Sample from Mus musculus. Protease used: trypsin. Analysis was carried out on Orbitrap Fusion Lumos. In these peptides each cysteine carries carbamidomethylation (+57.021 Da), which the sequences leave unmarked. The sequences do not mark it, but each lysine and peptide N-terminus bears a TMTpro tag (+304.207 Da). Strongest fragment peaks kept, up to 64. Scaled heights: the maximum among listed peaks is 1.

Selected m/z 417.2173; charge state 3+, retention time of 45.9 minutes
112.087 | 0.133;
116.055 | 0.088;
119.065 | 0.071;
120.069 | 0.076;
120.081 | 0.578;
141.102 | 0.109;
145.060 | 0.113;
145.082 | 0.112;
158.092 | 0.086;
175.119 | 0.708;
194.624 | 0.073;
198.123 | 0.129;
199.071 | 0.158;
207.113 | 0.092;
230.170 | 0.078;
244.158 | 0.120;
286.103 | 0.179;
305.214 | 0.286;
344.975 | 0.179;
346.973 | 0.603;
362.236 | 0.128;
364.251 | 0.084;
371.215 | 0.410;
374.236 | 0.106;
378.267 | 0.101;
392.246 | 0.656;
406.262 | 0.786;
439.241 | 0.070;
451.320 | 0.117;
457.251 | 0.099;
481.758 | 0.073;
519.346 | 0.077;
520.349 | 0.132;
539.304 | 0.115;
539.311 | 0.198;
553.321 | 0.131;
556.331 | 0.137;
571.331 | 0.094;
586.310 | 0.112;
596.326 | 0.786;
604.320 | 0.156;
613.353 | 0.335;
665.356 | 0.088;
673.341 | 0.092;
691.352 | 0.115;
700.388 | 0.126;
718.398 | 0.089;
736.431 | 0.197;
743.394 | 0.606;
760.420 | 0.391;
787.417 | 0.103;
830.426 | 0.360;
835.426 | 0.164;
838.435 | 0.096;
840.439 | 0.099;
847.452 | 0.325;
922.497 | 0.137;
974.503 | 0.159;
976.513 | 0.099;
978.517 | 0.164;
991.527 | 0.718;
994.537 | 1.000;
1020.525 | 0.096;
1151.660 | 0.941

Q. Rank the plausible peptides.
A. SFGS[+79.9663]VGRR
Estimated confidence: 99%
Other possibilities: none in contention

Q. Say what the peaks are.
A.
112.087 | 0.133 [immonium R-NH3];
116.055 | 0.088 [unknown];
119.065 | 0.071 [unknown];
120.069 | 0.076 [unknown];
120.081 | 0.578 [immonium F];
141.102 | 0.109 [unknown];
145.060 | 0.113 [unknown];
145.082 | 0.112 [unknown];
158.092 | 0.086 [y1-NH3];
175.119 | 0.708 [y1];
194.624 | 0.073 [y3^2+];
198.123 | 0.129 [unknown];
199.071 | 0.158 [unknown];
207.113 | 0.092 [unknown];
230.170 | 0.078 [unknown];
244.158 | 0.120 [y4^2+];
286.103 | 0.179 [unknown];
305.214 | 0.286 [cleaved tag];
344.975 | 0.179 [unknown];
346.973 | 0.603 [unknown];
362.236 | 0.128 [unknown];
364.251 | 0.084 [a1];
371.215 | 0.410 [y3-NH3];
374.236 | 0.106 [unknown];
378.267 | 0.101 [unknown];
392.246 | 0.656 [b1];
406.262 | 0.786 [unknown];
439.241 | 0.070 [unknown];
451.320 | 0.117 [unknown];
457.251 | 0.099 [unknown];
481.758 | 0.073 [unknown];
519.346 | 0.077 [unknown];
520.349 | 0.132 [unknown];
539.304 | 0.115 [unknown];
539.311 | 0.198 [b2];
553.321 | 0.131 [unknown];
556.331 | 0.137 [y5-H3PO4];
571.331 | 0.094 [unknown];
586.310 | 0.112 [unknown];
596.326 | 0.786 [unknown];
604.320 | 0.156 [unknown];
613.353 | 0.335 [y6-H3PO4];
665.356 | 0.088 [b4-H3PO4];
673.341 | 0.092 [unknown];
691.352 | 0.115 [unknown];
700.388 | 0.126 [unknown];
718.398 | 0.089 [unknown];
736.431 | 0.197 [unknown];
743.394 | 0.606 [unknown];
760.420 | 0.391 [y7-H3PO4];
787.417 | 0.103 [unknown];
830.426 | 0.360 [unknown];
835.426 | 0.164 [unknown];
838.435 | 0.096 [unknown];
840.439 | 0.099 [unknown];
847.452 | 0.325 [unknown];
922.497 | 0.137 [unknown];
974.503 | 0.159 [unknown];
976.513 | 0.099 [unknown];
978.517 | 0.164 [unknown];
991.527 | 0.718 [unknown];
994.537 | 1.000 [unknown];
1020.525 | 0.096 [unknown];
1151.660 | 0.941 [unknown]

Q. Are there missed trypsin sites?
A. 1 left uncut: after R7.

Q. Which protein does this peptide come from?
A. Centrosomal protein of 170 kDa protein B (Cep170b, Q80U49), residues 487 to 494.

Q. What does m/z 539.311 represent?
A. Ion: b2. m/z: 539.311. Corresponds to the first 2 residues (SF), charge 1+.